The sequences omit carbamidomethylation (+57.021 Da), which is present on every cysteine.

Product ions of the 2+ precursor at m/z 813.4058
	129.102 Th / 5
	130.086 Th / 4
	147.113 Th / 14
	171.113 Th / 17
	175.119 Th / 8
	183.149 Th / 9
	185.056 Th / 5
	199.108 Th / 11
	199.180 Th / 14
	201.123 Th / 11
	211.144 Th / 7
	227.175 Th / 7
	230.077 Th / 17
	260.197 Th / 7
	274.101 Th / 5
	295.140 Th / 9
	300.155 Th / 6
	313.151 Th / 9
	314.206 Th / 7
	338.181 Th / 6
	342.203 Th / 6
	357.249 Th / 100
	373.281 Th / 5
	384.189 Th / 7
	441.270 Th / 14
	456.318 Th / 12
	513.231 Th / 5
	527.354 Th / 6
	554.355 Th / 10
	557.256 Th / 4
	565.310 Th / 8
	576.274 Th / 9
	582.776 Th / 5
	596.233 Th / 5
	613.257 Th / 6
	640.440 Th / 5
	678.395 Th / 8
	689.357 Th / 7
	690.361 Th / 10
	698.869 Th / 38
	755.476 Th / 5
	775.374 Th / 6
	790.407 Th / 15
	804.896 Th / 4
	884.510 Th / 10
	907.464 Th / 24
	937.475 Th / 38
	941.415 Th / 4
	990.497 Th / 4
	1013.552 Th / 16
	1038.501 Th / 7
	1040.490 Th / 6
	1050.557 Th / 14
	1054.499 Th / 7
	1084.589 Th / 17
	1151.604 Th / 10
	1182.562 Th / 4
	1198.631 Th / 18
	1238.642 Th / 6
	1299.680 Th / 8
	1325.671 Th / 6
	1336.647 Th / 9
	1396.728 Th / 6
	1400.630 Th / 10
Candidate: DNPTNAEEDLAVPIK
Estimated confidence: very high
Could also be: -
Molecular formula: C69H112N18O27
Precursor error: +1.6 ppm
Bonds covered: 12 of 14
Protein: Amine oxidase domain-containing protein (PSYICH_LOCUS12504, A0A9P0D8A2)
Residues whose order the peaks leave open: D1-N2, E8-D9
Fragment assignments: 129.102 y1-H2O | 130.086 y1-NH3 | 147.113 y1 | 171.113 AV internal | 183.149 PI-CO internal | 199.108 PT internal | 211.144 PI internal | 230.077 b2 | 260.197 y2 | 295.140 NPT-H2O internal | 300.155 DLA internal | 313.151 NPT internal | 357.249 y3 | 384.189 PTNA internal | 456.318 y4 | 513.231 PTNAE internal | 527.354 y5 | 596.233 b6-NH3 | 613.257 b6 | 640.440 y6 | 690.361 y13-NH3++ | 698.869 y13++ | 804.896 prec-NH3++ | 884.510 y8 | 1013.552 y9 | 1084.589 y10 | 1198.631 y11 | 1299.680 y12 | 1396.728 y13
Likely also present: IISMQM[Oxidation]GGDLGAVYR (2+, m/z 813.90): 175.119 y1 | 227.175 b2 | 314.206 b3 | 338.181 y2 | 565.310 y5 | 678.395 y6 | 907.464 y9 | 1054.499 y10 | 1182.562 y11 | 1400.630 y13

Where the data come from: Sample from Psylliodes chrysocephalus. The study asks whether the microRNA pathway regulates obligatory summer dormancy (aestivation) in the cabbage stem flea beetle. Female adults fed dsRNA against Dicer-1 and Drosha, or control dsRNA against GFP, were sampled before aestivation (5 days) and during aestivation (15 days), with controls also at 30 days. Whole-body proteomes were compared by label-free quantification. Recorded for this sample: material: whole body, adult females (pool of 4). The sample was digested using trypsin. Recorded with HCD fragmentation (instrument: Q Exactive).